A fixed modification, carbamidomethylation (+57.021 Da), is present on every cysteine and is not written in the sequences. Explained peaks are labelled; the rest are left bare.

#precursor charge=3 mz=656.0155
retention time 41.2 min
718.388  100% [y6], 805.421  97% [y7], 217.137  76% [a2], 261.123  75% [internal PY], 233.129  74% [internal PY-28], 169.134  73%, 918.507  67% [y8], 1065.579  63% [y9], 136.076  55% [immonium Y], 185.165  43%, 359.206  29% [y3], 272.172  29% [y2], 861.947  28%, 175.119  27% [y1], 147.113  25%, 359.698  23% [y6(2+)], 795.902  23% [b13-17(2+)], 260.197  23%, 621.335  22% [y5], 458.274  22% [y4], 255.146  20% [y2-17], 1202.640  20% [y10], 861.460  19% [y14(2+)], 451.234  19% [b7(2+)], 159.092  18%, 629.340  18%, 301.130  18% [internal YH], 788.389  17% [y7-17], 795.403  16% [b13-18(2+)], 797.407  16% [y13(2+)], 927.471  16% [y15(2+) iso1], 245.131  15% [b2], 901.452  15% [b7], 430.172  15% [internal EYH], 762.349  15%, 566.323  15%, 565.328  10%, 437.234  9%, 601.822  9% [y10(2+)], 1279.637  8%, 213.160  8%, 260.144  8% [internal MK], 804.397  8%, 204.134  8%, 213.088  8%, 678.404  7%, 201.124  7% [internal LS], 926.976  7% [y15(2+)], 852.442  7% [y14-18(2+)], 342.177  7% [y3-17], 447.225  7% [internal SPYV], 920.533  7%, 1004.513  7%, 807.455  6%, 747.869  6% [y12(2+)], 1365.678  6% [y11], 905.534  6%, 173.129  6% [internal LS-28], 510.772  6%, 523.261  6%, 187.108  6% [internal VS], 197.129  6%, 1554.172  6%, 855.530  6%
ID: IMKVEYHFLSPYVSPR, 99%
Modifications: none
Chemical formula: C93H140N22O23S
Mass error: +3.3 ppm
Explained intensity: 74%
Backbone bonds with an ion: 15 of 15
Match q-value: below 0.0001

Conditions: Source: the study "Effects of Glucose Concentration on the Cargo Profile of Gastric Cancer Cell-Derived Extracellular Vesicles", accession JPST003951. The sample comes from Mus musculus. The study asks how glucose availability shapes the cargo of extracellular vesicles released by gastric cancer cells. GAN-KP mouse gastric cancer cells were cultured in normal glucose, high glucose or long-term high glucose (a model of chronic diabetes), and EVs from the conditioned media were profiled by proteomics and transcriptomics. Sample details: strain: GAN-KP gastric cancer cells; material: extracellular vesicles from conditioned medium. The peptides result from digestion with trypsin. The mass spectrometer was Q Exactive.